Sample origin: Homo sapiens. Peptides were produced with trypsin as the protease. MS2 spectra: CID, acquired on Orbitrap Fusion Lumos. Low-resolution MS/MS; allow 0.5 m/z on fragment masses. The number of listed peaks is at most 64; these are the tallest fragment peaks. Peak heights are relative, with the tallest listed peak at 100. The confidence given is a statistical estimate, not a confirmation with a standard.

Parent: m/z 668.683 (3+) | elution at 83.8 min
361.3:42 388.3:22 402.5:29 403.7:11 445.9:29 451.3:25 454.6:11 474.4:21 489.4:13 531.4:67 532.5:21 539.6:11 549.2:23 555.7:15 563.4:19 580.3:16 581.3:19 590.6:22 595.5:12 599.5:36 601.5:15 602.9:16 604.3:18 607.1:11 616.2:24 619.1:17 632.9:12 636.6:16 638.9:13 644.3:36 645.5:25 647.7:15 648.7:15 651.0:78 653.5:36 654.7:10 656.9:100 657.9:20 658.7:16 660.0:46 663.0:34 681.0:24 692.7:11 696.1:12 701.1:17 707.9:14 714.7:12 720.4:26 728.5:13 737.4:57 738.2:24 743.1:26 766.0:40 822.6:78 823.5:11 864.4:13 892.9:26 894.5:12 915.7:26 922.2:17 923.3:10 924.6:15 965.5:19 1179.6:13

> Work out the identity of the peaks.
y2 361.3
y3 474.4
y4 531.4
y4 iso1 532.5
y9^2 549.2
b9^2 599.5
y5 644.3
p-18^3 663.0
b10^2 681.0
b4 720.4
b11^2 737.4
b12^2 766.0
b13^2 822.6
y7 894.5
b14^2 915.7

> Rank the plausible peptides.
[TMTpro]-VNTTTSSDSYIGLWR
P(correct): 99%

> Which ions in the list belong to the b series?
b4, b9, b10, b11, b12, b13 and b14.

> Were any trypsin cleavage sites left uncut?
Count: 0.